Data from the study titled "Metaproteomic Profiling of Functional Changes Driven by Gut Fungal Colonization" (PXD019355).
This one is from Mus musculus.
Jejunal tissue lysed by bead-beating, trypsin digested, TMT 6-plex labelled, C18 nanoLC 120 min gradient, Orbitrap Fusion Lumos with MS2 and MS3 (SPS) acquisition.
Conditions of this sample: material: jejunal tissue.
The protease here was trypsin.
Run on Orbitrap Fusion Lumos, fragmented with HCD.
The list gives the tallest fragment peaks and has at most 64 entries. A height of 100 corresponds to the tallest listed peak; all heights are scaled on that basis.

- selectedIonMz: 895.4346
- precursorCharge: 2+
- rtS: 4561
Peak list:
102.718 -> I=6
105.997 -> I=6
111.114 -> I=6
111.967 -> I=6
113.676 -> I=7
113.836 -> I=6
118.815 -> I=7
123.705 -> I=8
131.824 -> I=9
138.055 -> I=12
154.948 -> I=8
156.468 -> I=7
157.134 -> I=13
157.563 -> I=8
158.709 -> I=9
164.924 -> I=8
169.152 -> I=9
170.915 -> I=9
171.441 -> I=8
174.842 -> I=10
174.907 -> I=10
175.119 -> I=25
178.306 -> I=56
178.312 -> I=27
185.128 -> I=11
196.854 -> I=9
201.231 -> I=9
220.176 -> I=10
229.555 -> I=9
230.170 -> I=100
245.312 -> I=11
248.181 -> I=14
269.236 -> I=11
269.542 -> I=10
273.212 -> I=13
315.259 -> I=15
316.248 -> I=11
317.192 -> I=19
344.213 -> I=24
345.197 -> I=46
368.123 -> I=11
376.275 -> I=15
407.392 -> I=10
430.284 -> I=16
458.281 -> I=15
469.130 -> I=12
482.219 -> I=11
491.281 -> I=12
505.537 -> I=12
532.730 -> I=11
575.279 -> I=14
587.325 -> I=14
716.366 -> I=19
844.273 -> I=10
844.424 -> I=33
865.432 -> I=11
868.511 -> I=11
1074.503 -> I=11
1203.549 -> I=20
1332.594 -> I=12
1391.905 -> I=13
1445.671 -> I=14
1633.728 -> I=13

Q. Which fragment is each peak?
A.
- 175.119: y1+ +R
- 317.192: y3+ +AA
- 575.279: y5+ +EE
- 1074.503: y9+
- 1203.549: y10+ +E
- 1332.594: y11+ +E
- 1445.671: y12+ +L
- 345.197: b1+ +(+229.16)-D
- 458.281: b2+ +L
- 587.325: b3+ +E
- 716.366: b4+ +E
- 844.424: b5+ +Q
- 430.284: a2+
- 230.170: whole tag

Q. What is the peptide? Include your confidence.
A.
1. (+229.16)-DLEEQLEEEEAAR (very high)

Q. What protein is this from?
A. Myosin-11 (Myh11, O08638), residues 954 to 966.

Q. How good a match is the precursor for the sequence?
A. Against the calculated m/z of 895.4363, the error is -1.9 ppm.